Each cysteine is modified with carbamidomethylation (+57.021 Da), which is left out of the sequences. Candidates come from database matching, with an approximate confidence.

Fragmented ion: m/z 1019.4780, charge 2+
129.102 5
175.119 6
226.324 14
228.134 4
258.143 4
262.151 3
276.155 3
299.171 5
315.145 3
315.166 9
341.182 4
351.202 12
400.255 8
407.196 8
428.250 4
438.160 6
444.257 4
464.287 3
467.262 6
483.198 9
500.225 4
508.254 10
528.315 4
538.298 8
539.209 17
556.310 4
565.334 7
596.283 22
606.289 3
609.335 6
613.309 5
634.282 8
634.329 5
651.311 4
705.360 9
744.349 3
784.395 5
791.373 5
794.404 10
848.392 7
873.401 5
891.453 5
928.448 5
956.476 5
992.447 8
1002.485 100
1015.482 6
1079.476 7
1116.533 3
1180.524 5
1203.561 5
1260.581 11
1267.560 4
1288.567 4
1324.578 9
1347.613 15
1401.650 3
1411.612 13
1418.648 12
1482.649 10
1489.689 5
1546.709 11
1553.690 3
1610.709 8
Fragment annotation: y1 (175.119), y4 (508.254), y7 (791.373), y8 (848.392), y10 (992.447), y11 (1079.476), y12 (1180.524), y13 (1267.560), y13++ (634.282), y14 (1324.578), y15 (1411.612), y16 (1482.649), y17 (1553.690), y18 (1610.709), b3 (258.143), b4 (315.166), b5 (428.250), b7 (556.310), y4-CH4SO (444.257), y8-CH4SO (784.395), y10-CH4SO (928.448), y11-CH4SO (1015.482), y12-CH4SO (1116.533), y13-CH4SO (1203.561), y14-CH4SO (1260.581), y15-CH4SO (1347.613), y16-CH4SO (1418.648), y17-CH4SO (1489.689), y18-CH4SO (1546.709), b6-H2O (467.262), b7-H2O (538.298), b8-H2O (609.335), a5 (400.255), a7 (528.315), internal GLG (228.134), internal GLGA (299.171)
Sequence: SGLGLGAASGSTSGSGPADSVM(+15.99)R
Est. probability: 99%
Other possibilities: nothing close
Modifications: oxidation on M22; Formula: C80H136N26O34S; Calculated mass: 2036.9433 Da; Precursor error: -0.9 ppm; Protein's organism: Rattus norvegicus

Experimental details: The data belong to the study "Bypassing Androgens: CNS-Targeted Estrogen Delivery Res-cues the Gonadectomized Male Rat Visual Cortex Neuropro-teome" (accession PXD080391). Material from Rattus norvegicus was analysed. Recorded for this sample: strain: Brown Norway; material: visual cortex; treatment: orchiectomy. The sample was digested using trypsin. Acquisition was done on Orbitrap Exploris 480.